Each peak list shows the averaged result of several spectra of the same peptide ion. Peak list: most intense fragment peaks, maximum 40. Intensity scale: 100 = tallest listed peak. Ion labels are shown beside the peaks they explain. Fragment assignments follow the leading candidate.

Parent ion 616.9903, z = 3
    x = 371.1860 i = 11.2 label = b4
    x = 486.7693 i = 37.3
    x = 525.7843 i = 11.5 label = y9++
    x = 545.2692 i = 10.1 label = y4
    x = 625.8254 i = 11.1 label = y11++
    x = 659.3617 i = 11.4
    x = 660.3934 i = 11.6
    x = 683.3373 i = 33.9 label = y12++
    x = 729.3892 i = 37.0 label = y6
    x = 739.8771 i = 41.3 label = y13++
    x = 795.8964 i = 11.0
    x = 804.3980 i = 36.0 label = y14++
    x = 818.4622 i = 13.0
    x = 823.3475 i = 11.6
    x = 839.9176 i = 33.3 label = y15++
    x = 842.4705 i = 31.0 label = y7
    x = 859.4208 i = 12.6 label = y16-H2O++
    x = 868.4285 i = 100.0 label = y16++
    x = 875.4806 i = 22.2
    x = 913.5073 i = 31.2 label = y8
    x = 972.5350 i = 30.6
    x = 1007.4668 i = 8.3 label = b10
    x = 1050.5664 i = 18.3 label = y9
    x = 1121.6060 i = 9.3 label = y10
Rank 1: LGAEIDEAHALLAQNQR
Estimated probability: 99%
Molecular formula: C78H129N25O27
Monoisotopic mass: 1847.9490 Da
Explained intensity: 75%
Backbone bonds with an ion: 12 of 16
Stretches of unproven order: L12-A13, Q14-R17

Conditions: Taxonomy: Zea mays. MS2 fragmentation method: CID.